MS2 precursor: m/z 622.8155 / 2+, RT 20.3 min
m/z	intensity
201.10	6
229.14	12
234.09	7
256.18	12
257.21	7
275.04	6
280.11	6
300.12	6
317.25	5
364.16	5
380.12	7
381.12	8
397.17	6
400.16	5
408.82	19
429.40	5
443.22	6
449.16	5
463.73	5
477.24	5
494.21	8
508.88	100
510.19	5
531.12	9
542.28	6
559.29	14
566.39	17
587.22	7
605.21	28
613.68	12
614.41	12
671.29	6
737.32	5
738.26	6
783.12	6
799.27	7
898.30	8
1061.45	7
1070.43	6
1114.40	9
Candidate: IDAEQEVRER (very high, 99%)
PTMs: none
Formula: C50H85N17O20
Share of listed intensity explained: 54%
Backbone bonds with an ion: 6 of 9
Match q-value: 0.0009
Species: Bacillus subtilis
Neutral mass: 1243.616 Da
Order taken from the database: Q5-E6, V7-E9
Ion assignments:
201.10	6	a2
229.14	12	b2
234.09	7	n/a
256.18	12	n/a
257.21	7	n/a
275.04	6	n/a
280.11	6	n/a
300.12	6	b3
317.25	5	n/a
364.16	5	n/a
380.12	7	n/a
381.12	8	n/a
397.17	6	n/a
400.16	5	n/a
408.82	19	y6(2+)
429.40	5	n/a
443.22	6	y3-NH3
449.16	5	n/a
463.73	5	n/a
477.24	5	n/a
494.21	8	n/a
508.88	100	y8(2+)
510.19	5	n/a
531.12	9	n/a
542.28	6	y4-NH3
559.29	14	y4
566.39	17	y9(2+)
587.22	7	n/a
605.21	28	n/a
613.68	12	precursor-H2O(2+)
614.41	12	n/a
671.29	6	y5-NH3
737.32	5	n/a
738.26	6	n/a
783.12	6	n/a
799.27	7	y6-NH3
898.30	8	n/a
1061.45	7	n/a
1070.43	6	b9
1114.40	9	y9-NH3

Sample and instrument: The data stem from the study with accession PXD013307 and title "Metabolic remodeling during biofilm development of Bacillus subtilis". The sample was obtained from Bacillus subtilis subsp. subtilis NCIB 3610 = ATCC 6051 = DSM 10. Experimental condition: strain: NCIB 3610; material: pellicle biofilm cells; time: 28 h. Peptides were produced with trypsin as the protease. Spectra were acquired by HCD fragmentation. Expect fragment mass errors of up to 0.5 m/z.